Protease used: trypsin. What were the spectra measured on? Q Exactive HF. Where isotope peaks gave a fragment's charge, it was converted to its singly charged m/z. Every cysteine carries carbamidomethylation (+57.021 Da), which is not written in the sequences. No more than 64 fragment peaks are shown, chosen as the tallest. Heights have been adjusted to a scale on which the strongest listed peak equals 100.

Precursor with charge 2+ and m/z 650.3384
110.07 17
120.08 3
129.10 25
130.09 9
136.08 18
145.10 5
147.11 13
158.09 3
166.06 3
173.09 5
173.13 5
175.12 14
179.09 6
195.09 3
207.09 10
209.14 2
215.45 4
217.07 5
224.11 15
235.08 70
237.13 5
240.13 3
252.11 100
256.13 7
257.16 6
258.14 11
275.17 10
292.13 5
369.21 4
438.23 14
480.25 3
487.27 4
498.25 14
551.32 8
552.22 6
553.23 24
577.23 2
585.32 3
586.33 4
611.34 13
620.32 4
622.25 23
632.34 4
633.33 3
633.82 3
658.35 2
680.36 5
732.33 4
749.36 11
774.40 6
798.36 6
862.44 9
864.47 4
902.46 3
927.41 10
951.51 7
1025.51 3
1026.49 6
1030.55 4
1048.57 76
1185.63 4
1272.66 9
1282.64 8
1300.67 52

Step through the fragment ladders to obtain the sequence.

A neutral mass of 1298.662 Da follows from the precursor at m/z 650.3384 with charge 2+.

y series, C-terminal residue first, counted from water plus a proton (19.018):
y1 147.11: +128.09 = K
y2 275.17: +128.06 = Q
y3 438.23: +163.06 = Y
y4 551.32: +113.09 = L/I
y5 680.36: +129.04 = E
y ion 951.51: +271.15 = a stretch that the mass alone does not identify
y ion 1048.57: +97.06 = P
y ion 1185.63: +137.06 = H
From the end of the y ladder to the whole peptide (MH+): 114.04 = N

For the b series, read from the N-terminus and start from a proton (1.007):
b2 252.11: +251.10 = tentatively H + N, order unknown
b ion 620.32: +368.21 = a stretch that the mass alone does not identify
b ion 749.36: +129.04 = E
b ion 862.44: +113.08 = L/I
b ion 1025.51: +163.07 = Y
Gap between the last b ion and the whole peptide (MH+, less water): 256.15 = tentatively K + Q, order unknown

These steps get as far as NHP<gap 271.15>ELYQK, leaving the gaps open. Any L could be I.

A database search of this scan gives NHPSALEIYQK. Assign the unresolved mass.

271.15 Da is SAL, whose residues add up to 271.153.
Whole peptide: calculated 1298.662 Da, measured 1298.662.

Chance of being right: 0.99
Peak labels: 110.07 (H immonium); 129.10 (y1-18); 130.09 (y1-17); 136.08 (Y immonium); 147.11 (y1); 224.11 (a2); 235.08 (b2-17); 252.11 (b2); 256.13 (internal PSA); 257.16 (y2-18); 258.14 (y2-17); 275.17 (y2); 292.13 (internal YQ); 369.21 (internal PSAL); 438.23 (y3); 498.25 (internal PSALE); 551.32 (y4); 611.34 (internal PSALEI); 620.32 (b6); 680.36 (y5); 732.33 (b7-17); 749.36 (b7); 862.44 (b8); 951.51 (y8); 1025.51 (b9); 1030.55 (y9-18); 1048.57 (y9); 1185.63 (y10)